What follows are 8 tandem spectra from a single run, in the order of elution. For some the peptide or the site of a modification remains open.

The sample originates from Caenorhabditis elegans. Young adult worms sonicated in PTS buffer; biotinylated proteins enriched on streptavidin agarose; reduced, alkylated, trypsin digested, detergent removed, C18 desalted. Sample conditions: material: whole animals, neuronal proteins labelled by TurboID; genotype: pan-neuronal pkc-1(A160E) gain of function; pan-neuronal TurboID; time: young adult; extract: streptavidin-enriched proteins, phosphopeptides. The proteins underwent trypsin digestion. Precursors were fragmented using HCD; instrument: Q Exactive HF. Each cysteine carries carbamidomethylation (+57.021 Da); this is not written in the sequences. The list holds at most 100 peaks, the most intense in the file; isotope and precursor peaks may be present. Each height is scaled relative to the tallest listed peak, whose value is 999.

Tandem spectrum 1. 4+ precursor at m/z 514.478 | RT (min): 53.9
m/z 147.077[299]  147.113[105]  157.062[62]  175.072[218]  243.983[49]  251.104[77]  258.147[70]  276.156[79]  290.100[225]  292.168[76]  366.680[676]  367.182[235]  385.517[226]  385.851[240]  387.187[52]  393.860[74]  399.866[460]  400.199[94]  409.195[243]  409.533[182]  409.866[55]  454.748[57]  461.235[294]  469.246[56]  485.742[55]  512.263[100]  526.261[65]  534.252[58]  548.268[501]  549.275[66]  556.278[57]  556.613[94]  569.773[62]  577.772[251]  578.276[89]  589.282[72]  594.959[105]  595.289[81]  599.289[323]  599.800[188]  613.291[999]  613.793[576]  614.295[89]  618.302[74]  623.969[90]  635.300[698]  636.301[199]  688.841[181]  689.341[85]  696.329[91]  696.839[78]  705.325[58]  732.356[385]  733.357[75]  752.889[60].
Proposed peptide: SSDYKGGRPHS(+79.97)APSSGQEK - 98%
Matched intensity: 67%; Protein's organism: Caenorhabditis elegans
Peak assignments: 613.29 b12-H3PO4++, 635.30 y6+, 366.68 y7++, 613.79 b12-H3PO4++ isotope, 548.27 y5+, 732.36 y7+, 147.08 a2+, 461.24 y4+, 577.77 b11-H3PO4++, 367.18 y7++ isotope, 290.10 b3+, 175.07 b2+, 636.30 y6+ isotope, 688.84 y14-H3PO4++, 147.11 y1+, 614.30 b12-H3PO4++ 2nd isotope, 578.28 b11-H3PO4++ isotope, 689.34 y14-H3PO4++ isotope, 276.16 y2+, 292.17 internal YK, 733.36 y7+ isotope, 258.15 y2-H2O+, 549.28 y5+ isotope, 157.06 b2-H2O+, 752.89 y15-H3PO4++, 534.25 b10-H2O++, 705.33 b14-H3PO4++, 387.19 y3-NH3+

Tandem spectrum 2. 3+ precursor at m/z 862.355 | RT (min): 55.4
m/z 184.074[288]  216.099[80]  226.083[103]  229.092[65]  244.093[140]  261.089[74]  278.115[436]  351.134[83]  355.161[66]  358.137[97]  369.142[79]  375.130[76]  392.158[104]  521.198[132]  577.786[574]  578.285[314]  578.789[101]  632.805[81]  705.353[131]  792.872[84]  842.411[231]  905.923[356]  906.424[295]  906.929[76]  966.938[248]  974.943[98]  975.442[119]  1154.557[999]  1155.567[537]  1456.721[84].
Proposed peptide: YNNESS(+79.97)PEQSSQPGSAHSSQQQK - 75%; YNNES(+79.97)SPEQSSQPGSAHSSQQQK - 15%
Protein's organism: Caenorhabditis elegans
Peak assignments, taking the likeliest candidate: 1154.56 y11+, 577.79 y11++, 1155.57 y11+ isotope, 278.12 b2+, 905.92 y17++, 578.29 y11++ isotope, 906.42 y17++ isotope, 842.41 y7+, 244.09 internal NE, 521.20 b4+, 705.35 y6+, 392.16 b3+, 226.08 internal NE-H2O, 578.79 y11++ 2nd isotope, 358.14 internal NNE, 792.87 y15++, 632.81 y12-H2O++, 216.10 internal QS, 906.93 y17++ 2nd isotope, 375.13 b3-NH3+, 261.09 b2-NH3+, 355.16 internal PEQ, 229.09 internal NN

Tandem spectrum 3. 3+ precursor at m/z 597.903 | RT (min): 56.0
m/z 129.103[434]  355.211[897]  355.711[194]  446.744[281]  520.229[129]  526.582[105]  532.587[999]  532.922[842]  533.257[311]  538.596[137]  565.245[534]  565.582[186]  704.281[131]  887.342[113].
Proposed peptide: (-17.03)-QRHDS(+79.97)DNS(+79.97)PPRPSR - 60%; anything else - 40%
Peak assignments: 355.21 y6++, 565.25 p-H3PO4+++, 446.74 y8-H3PO4++, 355.71 y6++ isotope, 565.58 p-H3PO4+++ isotope, 704.28 b6-H3PO4+, 520.23 b4+

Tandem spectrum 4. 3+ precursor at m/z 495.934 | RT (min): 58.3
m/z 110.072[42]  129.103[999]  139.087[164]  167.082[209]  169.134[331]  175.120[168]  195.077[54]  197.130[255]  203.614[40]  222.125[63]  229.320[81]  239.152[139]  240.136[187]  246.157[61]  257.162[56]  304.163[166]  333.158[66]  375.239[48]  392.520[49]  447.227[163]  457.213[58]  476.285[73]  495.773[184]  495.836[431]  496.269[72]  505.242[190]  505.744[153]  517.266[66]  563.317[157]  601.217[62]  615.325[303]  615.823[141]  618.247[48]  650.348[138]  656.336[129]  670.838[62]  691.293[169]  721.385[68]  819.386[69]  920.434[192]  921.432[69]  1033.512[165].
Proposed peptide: KQPVLTKEEEER - 99%
Matched intensity: 31%; Protein's organism: Caenorhabditis elegans
Peak assignments: 615.33 y10++, 920.43 y7+, 240.14 b2-NH3+, 691.29 y5+, 175.12 y1+, 304.16 y2+, 1033.51 y8+, 615.82 y10++ isotope, 239.15 b2-H2O+, 819.39 y6+, 921.43 y7+ isotope, 517.27 y8++, 670.84 y11-NH3++, 257.16 b2+

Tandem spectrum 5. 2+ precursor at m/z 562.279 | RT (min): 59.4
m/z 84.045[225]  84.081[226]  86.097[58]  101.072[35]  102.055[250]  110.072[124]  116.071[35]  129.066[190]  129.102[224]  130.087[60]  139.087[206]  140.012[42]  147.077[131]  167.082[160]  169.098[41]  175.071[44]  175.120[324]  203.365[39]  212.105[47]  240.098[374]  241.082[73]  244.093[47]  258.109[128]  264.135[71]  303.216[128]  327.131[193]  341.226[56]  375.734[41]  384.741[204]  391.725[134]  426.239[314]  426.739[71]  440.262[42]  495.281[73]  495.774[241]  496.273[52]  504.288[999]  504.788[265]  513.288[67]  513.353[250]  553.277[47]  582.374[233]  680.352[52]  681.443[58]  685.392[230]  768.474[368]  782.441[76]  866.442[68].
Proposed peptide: EQSVS(+79.97)PIKR - 99%
Matched intensity: 51%; Protein's organism: Caenorhabditis elegans
Peak assignments: 240.10 b2-H2O+, 768.47 y7-H3PO4+, 175.12 y1+, 426.24 b8-H3PO4++, 102.06 a1+, 513.35 y4+, 582.37 y5-H3PO4+, 84.08 imm. K-NH3, 84.05 imm. E-H2O, 384.74 y7-H3PO4++, 327.13 b3-H2O+, 303.22 y2+, 258.11 b2+, 241.08 b2-NH3+, 426.74 b8-H3PO4++ isotope, 866.44 y7+, 513.29 p-H3PO4++, 681.44 y6-H3PO4+, 86.10 imm. L/I, 341.23 y6-H3PO4++, 680.35 y5+, 553.28 p-H2O++, 101.07 imm. Q

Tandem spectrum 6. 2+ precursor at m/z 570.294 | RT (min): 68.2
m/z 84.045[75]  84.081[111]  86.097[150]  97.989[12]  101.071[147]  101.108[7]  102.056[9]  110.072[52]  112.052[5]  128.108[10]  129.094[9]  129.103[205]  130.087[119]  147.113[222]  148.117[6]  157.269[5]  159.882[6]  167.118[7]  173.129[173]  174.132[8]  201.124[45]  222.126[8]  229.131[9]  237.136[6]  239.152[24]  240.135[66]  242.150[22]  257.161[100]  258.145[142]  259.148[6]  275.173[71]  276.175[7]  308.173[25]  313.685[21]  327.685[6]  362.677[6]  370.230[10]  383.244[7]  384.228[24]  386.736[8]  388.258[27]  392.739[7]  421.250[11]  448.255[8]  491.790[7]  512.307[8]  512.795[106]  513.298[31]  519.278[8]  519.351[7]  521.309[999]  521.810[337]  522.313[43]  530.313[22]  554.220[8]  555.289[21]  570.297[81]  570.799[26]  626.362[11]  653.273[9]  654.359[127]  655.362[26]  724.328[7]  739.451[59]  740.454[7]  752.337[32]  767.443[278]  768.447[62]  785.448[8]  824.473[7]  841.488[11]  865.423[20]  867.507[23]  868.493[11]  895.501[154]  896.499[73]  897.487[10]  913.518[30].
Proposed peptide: SLS(+79.97)REVIQK - 99%
Matched intensity: 86%; Protein's organism: Caenorhabditis elegans
Peak assignments: 521.31 p-H3PO4++, 521.81 p-H3PO4++ isotope, 767.44 b7-H3PO4+, 147.11 y1+, 129.10 y1-H2O+, 173.13 a2+, 895.50 b8-H3PO4+, 86.10 imm. L/I, 101.07 imm. Q, 258.15 y2-NH3+, 654.36 b6-H3PO4+, 130.09 y1-NH3+, 84.08 imm. K-NH3, 257.16 y2-H2O+, 570.30 p++, 84.05 imm. E-H2O, 896.50 b8-H3PO4+ isotope, 275.17 y2+, 768.45 b7-H3PO4+ isotope, 201.12 b2+, 522.31 p-H3PO4++ 2nd isotope, 752.34 b6+, 388.26 y3+, 655.36 b6-H3PO4+ isotope, 570.80 p++ isotope, 384.23 b7-H3PO4++, 242.15 internal IQ, 555.29 b5-H3PO4+, 865.42 b7+, 841.49 y7-H3PO4+, 421.25 y7-H3PO4++, 102.06 imm. E, 653.27 b5+, 386.74 y6++, 174.13 a2+ isotope, 448.26 b8-H3PO4++, 101.11 imm. K, 276.18 y2+ isotope, 259.15 y2-NH3+ isotope, 327.69 b6-H3PO4++, 148.12 y1+ isotope

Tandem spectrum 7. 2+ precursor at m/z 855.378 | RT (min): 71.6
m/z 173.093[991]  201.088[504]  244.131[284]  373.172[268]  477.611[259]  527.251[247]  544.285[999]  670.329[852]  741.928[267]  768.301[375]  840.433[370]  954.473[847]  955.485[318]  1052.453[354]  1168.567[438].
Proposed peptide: TAAEADVNGLGS(+79.97)PSANR - 98%
Matched intensity: 89%; Protein's organism: Caenorhabditis elegans
Peak assignments: 544.29 y5+, 173.09 b2+, 670.33 y7-H3PO4+, 954.47 y10-H3PO4+, 201.09 internal AE, 1168.57 y12-H3PO4+, 768.30 y7+, 840.43 y9-H3PO4+, 1052.45 y10+, 244.13 b3+, 373.17 b4+, 527.25 y5-NH3+

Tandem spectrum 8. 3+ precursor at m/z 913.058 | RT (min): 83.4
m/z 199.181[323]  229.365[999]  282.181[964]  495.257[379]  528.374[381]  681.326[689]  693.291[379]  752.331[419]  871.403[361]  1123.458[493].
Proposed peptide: APLLTEQQHQPESGEES(+79.97)DGEGFGSK - 30%; APLLTEQQHQPES(+79.97)GEESDGEGFGSK - 20%; APLLT(+79.97)EQQHQPESGEESDGEGFGSK - 10%; anything else - 40%
Peak assignments, taking the likeliest candidate: 282.18 b3+, 681.33 y7+, 1123.46 y11-H3PO4+, 495.26 y5+